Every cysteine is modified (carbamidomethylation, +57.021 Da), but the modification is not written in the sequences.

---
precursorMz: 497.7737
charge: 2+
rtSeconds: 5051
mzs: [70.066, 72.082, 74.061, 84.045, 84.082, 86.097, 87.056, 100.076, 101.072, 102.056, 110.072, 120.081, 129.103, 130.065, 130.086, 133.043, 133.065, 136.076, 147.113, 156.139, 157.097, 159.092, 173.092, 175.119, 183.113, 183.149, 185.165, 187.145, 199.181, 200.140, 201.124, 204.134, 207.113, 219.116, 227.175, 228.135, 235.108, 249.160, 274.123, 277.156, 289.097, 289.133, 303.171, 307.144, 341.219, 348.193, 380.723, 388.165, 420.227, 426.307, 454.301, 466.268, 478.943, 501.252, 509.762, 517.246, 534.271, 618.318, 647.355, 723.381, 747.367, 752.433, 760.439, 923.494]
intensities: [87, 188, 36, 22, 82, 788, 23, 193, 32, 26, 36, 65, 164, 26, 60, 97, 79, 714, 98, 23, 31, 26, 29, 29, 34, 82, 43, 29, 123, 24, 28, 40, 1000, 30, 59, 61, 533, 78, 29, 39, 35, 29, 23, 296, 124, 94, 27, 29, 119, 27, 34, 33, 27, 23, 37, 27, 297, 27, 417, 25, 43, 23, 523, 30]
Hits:
- AYLLNICK	confident, 99%
Monoisotopic mass: 993.5317 Da
Error: +1.1 ppm
Bond coverage: 6 of 7
Protein: T-complex protein 1 subunit delta (CCT4, P39078)
Species: Saccharomyces cerevisiae
Stretches of unproven order: A1-Y2
What each peak is:
ion	m/z
immonium K-NH3	84.082
immonium L/I	86.097
immonium N	87.056
y_1-H2O	129.103
y_1-NH3	130.086
immonium C(cam)	133.043
immonium Y	136.076
y_1	147.113
internal LL-CO	199.181
internal LN-CO	200.140
a_2	207.113
internal LL	227.175
internal LN	228.135
b_2	235.108
internal YL-CO	249.160
internal IC	274.123
internal YL	277.156
y_2-H2O	289.133
y_2	307.144
internal LLN	341.219
b_3	348.193
y_6++	380.723
internal NIC	388.165
y_3	420.227
internal LLNI	454.301
internal LNIC	501.252
y_4-NH3	517.246
y_4	534.271
y_5	647.355
y_6	760.439

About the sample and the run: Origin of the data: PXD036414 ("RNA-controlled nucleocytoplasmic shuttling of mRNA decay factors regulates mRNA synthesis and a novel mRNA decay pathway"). The biological material was derived from Saccharomyces cerevisiae. Recorded for this sample: treatment: anti-FLAG pull-down (bait Xrn1-FLAG); extract: SDS-PAGE in-gel tryptic digest. Digested with trypsin. Precursors were fragmented using HCD; instrument: Q Exactive.